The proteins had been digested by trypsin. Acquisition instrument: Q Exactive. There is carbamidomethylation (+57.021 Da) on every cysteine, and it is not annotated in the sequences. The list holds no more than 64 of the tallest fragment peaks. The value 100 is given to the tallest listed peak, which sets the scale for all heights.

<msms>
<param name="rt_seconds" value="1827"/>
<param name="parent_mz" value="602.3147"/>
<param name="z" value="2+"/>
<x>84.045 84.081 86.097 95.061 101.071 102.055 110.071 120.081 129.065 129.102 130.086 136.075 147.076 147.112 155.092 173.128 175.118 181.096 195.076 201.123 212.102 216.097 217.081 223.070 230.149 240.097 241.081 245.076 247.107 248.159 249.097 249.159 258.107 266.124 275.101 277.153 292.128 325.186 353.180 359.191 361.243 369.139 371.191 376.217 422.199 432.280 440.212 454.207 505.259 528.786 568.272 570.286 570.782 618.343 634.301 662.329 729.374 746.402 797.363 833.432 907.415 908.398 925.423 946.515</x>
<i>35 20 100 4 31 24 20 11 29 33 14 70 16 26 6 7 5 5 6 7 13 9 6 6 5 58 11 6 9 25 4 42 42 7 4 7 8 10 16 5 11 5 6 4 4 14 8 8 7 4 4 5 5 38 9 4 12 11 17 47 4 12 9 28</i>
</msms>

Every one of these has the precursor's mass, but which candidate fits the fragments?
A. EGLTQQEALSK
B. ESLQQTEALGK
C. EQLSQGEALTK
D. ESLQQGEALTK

C, EQLSQGEALTK. Matching the b and y ions to the spectrum gives 1 for A, 4 for B, 10 for C and 7 for D.

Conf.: 99%
Explained peaks: 84.05 is imm E-18, 84.08 is imm K-17, 86.10 is imm L/I, 101.07 is imm Q, 102.06 is a1, 129.10 is y1-18, 130.09 is y1-17, 147.11 is y1, 173.13 is int LS-28, 201.12 is int LS, 216.10 is int SQ, 230.15 is y2-18, 240.10 is b2-18, 241.08 is b2-17, 248.16 is y2, 258.11 is b2, 353.18 is b3-18, 361.24 is y3, 371.19 is b3, 432.28 is y4, 440.21 is b4-18, 528.79 is y10-18^2, 568.27 is b5-18, 618.34 is y6, 729.37 is y7-17, 746.40 is y7, 833.43 is y8, 946.52 is y9
Probable second peptide in the scan: LYQYEEQTK, 2+, precursor 601.29. Ions: 277.15 is b2, 376.22 is y3, 505.26 is y4, 634.30 is y5, 797.36 is y6, 925.42 is y7